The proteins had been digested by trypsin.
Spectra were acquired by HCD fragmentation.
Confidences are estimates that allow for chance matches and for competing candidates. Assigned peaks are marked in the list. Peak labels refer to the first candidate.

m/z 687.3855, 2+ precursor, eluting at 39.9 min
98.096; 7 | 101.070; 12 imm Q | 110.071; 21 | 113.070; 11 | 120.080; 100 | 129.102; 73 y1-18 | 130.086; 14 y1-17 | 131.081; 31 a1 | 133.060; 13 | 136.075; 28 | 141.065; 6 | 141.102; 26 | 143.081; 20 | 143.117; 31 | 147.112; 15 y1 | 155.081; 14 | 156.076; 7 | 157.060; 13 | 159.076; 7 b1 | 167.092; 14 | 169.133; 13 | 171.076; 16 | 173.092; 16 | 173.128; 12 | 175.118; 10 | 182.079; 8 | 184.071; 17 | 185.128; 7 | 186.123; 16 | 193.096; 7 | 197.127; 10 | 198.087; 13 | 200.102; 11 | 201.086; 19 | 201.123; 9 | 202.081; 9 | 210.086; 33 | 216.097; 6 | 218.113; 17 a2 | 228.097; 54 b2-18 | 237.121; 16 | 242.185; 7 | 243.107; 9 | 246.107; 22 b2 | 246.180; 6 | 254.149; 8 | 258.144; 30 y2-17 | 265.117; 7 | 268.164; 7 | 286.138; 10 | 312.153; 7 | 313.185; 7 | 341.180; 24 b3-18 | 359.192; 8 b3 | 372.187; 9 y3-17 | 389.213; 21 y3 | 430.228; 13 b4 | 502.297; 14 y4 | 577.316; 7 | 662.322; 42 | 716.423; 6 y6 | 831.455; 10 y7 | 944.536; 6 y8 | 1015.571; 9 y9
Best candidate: (+57.02)-TSIAIDTIINQK [90%]
Mods: carbamidomethylation on the N-terminus
Chemical formula: C59H104N16O21
Mass error: +0.2 ppm
Bond coverage: 9 of 11
Residues the ladder does not order: T7-I8, N10-Q11